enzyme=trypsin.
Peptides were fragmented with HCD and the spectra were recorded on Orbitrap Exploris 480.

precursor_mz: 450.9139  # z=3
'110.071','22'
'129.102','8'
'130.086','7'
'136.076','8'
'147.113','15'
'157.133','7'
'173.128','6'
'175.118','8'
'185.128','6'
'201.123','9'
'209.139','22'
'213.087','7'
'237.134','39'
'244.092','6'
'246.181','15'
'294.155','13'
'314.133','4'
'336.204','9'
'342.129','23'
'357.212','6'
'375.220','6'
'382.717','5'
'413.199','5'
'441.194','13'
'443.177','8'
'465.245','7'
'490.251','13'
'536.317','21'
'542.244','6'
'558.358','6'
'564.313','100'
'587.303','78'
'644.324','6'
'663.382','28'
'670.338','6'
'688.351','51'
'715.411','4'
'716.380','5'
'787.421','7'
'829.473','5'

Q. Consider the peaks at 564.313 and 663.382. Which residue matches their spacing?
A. Observed difference: 99.069. Matching residue: valine (V). Residue mass: 99.068.

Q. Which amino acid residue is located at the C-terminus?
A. K = lysine.

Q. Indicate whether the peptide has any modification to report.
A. No reportable modification.

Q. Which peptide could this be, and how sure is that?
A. HVVDIVTPDEVK (very strong, 99%)

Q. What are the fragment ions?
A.
  110.071 Imm-H
  129.102 y1-H2O
  130.086 y1-NH3
  147.113 y1
  173.128 internal-VT-CO
  201.123 internal-VT
  209.139 a2
  213.087 internal-PD
  237.134 b2
  246.181 y2
  294.155 y5++
  314.133 internal-TPD
  336.204 b3
  342.129 internal-PDE
  357.212 y3-H2O
  375.220 y3
  382.717 b7++
  441.194 internal-PDEV
  443.177 internal-TPDE
  490.251 y4
  536.317 a5
  564.313 b5
  587.303 y5
  663.382 b6
  670.338 y6-H2O
  688.351 y6
  787.421 y7

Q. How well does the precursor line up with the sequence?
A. Since the calculated m/z is 450.9136, the error works out to +0.6 ppm.

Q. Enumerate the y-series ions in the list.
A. y1, y2, y3, y4, y5, y6 and y7.

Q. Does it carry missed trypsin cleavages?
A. The peptide contains none.